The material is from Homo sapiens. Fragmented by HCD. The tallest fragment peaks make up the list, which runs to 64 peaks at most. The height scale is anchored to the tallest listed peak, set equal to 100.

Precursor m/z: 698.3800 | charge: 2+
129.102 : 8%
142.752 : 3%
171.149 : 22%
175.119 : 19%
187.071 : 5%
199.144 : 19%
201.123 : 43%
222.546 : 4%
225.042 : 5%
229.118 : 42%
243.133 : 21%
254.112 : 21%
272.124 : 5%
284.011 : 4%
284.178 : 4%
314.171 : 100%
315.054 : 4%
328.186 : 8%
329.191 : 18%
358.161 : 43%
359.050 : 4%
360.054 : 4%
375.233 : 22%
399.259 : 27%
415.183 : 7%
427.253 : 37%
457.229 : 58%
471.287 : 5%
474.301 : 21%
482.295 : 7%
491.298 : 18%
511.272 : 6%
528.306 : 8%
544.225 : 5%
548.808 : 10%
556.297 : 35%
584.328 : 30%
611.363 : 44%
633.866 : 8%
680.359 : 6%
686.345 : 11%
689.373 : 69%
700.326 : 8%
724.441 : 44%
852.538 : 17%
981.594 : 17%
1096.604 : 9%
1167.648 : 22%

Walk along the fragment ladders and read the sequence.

In neutral form, the 2+ precursor at m/z 698.3800 has a mass of 1394.745 Da.

The y-ion series, read from the C-terminus, with a start of 19.018 (water plus a proton):
y1 175.119: +156.101 = R
y3 375.233: +200.114 = a gap that could be L/I + S, or T + V
y4 474.301: +99.068 = V
y5 611.363: +137.062 = H
y6 724.441: +113.078 = L/I
y7 852.538: +128.097 = K
y8 981.594: +129.056 = E
y9 1096.604: +115.010 = D
y10 1167.648: +71.044 = A
The whole peptide (MH+) lies 228.10 above the last y ion, matching a gap that could be D + L/I, or E + V, or M + P, or N + N

b ions: N-terminus first, starting mass one proton (1.007):
b2 229.118: +228.111 = a gap that could be D + L/I, or E + V, or M + P
b? 415.183: +186.065 = a gap that could be W, or A + D, or E + G
b? 544.225: +129.042 = E

What the steps support is <228.111>ADEKLHV<200.114>R; they leave the rest open. Mass does not tell L from I, so L stands for either.

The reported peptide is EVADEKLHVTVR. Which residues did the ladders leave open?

228.111: EV, 228.111 by calculation
200.114: TV, 200.116 by calculation
The whole peptide comes to 1394.752 Da, against 1394.745 measured.

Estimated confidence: high
Assignments: y1 (175.119), int. AD (187.071), a2 (201.123), b2 (229.118), y3 (375.233), b4 (415.183), y4 (474.301), y8-H2O^2 (482.295), y8^2 (491.298), b9^2 (511.272), b5 (544.225), y9^2 (548.808), y10^2 (584.328), y5 (611.363), y11^2 (633.866), parent-H2O^2 (689.373), y6 (724.441), y7 (852.538), y8 (981.594), y9 (1096.604), y10 (1167.648)